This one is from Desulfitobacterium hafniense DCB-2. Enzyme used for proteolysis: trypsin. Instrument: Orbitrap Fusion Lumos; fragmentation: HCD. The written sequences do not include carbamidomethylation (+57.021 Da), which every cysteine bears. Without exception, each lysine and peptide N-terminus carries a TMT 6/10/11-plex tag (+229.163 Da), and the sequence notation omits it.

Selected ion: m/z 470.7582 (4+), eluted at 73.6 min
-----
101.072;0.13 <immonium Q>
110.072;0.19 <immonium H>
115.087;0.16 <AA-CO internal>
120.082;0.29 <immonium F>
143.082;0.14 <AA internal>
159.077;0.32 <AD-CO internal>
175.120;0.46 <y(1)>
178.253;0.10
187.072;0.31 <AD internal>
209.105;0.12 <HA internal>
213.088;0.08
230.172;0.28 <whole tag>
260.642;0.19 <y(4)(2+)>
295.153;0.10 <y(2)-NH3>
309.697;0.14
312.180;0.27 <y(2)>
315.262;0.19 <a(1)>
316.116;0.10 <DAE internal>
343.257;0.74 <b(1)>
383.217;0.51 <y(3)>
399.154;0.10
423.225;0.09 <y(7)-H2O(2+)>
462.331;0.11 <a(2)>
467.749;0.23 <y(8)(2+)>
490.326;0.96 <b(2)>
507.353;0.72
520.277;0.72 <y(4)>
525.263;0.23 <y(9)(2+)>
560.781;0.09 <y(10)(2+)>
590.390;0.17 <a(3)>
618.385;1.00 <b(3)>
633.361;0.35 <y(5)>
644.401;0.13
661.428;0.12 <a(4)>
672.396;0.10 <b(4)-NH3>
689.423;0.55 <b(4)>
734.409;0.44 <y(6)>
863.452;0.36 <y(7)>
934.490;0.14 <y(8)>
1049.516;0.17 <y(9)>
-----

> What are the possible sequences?
LFQAAADAETLHAHR (0.99)

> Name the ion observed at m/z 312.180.
You are looking at y(2) at m/z 312.180, which corresponds to the last 2 residues (HR), charge 1+.